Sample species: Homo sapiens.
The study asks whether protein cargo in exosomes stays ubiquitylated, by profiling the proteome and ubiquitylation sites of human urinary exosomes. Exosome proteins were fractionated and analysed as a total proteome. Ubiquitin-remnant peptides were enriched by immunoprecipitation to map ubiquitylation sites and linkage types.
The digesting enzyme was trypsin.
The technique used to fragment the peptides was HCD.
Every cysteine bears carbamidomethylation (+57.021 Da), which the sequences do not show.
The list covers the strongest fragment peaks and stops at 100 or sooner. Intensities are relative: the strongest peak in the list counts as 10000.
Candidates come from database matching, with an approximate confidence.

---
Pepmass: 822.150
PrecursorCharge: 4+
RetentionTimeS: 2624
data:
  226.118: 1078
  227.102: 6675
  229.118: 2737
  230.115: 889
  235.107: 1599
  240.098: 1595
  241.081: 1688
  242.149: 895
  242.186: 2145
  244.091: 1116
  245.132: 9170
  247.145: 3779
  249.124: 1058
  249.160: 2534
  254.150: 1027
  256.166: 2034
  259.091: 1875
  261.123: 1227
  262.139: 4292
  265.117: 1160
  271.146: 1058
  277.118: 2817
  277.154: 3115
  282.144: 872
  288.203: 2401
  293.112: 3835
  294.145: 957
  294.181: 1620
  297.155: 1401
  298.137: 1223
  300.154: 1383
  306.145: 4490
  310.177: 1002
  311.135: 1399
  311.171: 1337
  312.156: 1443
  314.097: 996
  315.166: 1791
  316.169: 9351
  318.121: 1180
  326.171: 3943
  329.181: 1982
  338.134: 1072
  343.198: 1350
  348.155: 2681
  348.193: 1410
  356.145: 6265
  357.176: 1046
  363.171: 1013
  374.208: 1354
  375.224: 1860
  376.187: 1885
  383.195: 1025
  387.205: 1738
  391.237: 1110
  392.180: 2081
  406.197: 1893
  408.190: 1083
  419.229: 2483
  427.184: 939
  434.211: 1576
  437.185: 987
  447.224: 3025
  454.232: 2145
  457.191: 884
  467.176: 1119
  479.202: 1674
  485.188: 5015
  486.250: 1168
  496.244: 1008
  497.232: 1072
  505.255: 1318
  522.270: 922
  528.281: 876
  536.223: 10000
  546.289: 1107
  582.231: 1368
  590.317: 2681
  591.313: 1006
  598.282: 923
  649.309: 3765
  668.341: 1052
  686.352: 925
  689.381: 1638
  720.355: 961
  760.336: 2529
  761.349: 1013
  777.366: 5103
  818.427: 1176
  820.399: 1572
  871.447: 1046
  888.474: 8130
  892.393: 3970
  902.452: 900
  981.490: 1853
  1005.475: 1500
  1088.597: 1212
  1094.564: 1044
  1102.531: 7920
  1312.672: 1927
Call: VFEAVEQASNLTQAPEEEPIPLDQLGGSCR at M+1, probability 85%
Molecular formula: C140H222N38O51S; Calculated monoisotopic mass: 3283.5667 Da; Backbone bonds with an ion: 12 of 29; Measured neutral mass: 3284.571 Da (M+1 peak); Residues the ladder does not order: V1-F2, E6-E18, P19-I20, G27-R30
Annotation: y(5)+ (536.223), y(10)+ (1102.531), int(PEE) (356.145), y(7)+ (777.366), int(PEEE) (485.188), y(8)+ (892.393), int(PLD) (326.171), b(2)+ (247.145), y(6)+ (649.309), b(4)+ (447.224), int(FEA) (348.155), y(7)-NH3+ (760.336), a(4)+ (419.229), int(PLDQ) (454.232), int(NLT) (329.181), y(12)+ (1312.672), b(3)+ (376.187), int(SNL) (315.166), y(4)+ (479.202), y(9)+ (1005.475), a(3)+ (348.193), int(QAP) (297.155), int(EAV) (300.154), int(LTQ) (343.198), int(NLT-H2O) (311.171), int(APE) (298.137), y(2)-NH3+ (318.121), b(5)+ (546.289), int(PEE-H2O) (338.134), int(VEQ) (357.176), int(APEE) (427.184), b(5)-H2O+ (528.281), int(EAV-H2O) (282.144)